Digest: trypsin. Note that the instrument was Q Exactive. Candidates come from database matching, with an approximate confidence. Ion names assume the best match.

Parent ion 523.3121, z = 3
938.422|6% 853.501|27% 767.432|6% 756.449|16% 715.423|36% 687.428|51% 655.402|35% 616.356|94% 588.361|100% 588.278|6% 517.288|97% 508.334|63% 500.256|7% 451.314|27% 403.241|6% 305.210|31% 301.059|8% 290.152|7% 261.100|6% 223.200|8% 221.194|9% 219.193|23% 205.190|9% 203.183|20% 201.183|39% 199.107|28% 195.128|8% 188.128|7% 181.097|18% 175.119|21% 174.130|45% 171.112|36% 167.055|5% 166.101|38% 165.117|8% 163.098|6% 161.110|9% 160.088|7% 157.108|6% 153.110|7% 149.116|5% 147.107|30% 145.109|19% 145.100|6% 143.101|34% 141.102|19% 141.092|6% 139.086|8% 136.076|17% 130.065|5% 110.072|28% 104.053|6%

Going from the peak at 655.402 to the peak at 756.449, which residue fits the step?
The gap comes to 101.047. The residue that fits is threonine (T), residue mass 101.048.

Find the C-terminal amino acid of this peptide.
Lysine (K)

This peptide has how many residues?
Number of residues: 11.

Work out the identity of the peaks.
* 305.21 = intact tag
* 403.24 = b3
* 451.31 = y1
* 500.26 = b4-NH3
* 508.33 = y2
* 517.29 = b4
* 616.36 = b5
* 655.40 = y3
* 687.43 = a6
* 715.42 = b6
* 756.45 = y4
* 853.50 = y5

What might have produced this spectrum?
RFVNVVPTFGK[+304.2054]
How sure: firm, 99%